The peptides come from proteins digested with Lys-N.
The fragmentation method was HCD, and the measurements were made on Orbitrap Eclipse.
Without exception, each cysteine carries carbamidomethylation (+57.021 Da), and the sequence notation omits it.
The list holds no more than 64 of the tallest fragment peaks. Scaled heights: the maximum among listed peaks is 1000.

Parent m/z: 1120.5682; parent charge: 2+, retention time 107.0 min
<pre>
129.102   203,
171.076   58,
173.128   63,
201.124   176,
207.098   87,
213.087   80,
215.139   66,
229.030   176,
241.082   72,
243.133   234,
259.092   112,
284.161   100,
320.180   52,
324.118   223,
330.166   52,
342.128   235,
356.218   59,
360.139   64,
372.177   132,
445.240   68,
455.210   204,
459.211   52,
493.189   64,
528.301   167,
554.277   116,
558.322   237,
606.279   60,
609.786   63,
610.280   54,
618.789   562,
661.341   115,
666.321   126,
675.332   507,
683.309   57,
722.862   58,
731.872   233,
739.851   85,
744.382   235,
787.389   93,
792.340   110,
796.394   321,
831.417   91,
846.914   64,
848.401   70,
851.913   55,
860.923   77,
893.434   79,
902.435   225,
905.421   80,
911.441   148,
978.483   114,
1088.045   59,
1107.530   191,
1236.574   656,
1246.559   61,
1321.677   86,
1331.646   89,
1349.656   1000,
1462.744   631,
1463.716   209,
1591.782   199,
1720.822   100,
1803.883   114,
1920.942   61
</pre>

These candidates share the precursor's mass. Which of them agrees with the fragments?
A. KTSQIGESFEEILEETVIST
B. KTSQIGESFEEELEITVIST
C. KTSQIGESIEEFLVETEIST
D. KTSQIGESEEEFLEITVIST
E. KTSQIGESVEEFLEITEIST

(A)
Matched b and y ion counts: 20 for A, 17 for B, 11 for C, 13 for D and 7 for E.

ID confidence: good, 90%
Peak labels:
ion	m/z
internal-TV-CO	173.128
internal-TV	201.124
y_2	207.098
internal-EI-CO	215.139
internal-EE-H2O	241.082
internal-EI	243.133
internal-EE	259.092
y_3	320.180
internal-ETV	330.166
internal-EET-H2O	342.128
internal-EIL	356.218
internal-EET	360.139
internal-EEI	372.177
b_4	445.240
internal-EETV	459.211
internal-ESFE	493.189
b_5	558.322
b_11-H2O(2+)	609.786
b_11-NH3(2+)	610.280
b_11(2+)	618.789
b_12-H2O(2+)	666.321
b_12(2+)	675.332
b_13-H2O(2+)	722.862
b_13(2+)	731.872
b_7	744.382
b_14-H2O(2+)	787.389
b_14(2+)	796.394
b_8	831.417
b_15-H2O(2+)	851.913
b_15(2+)	860.923
b_16-H2O(2+)	902.435
b_16(2+)	911.441
b_9	978.483
b_10	1107.530
b_11	1236.574
b_12-H2O	1331.646
b_12	1349.656
b_13	1462.744
b_14	1591.782
b_15	1720.822
b_17	1920.942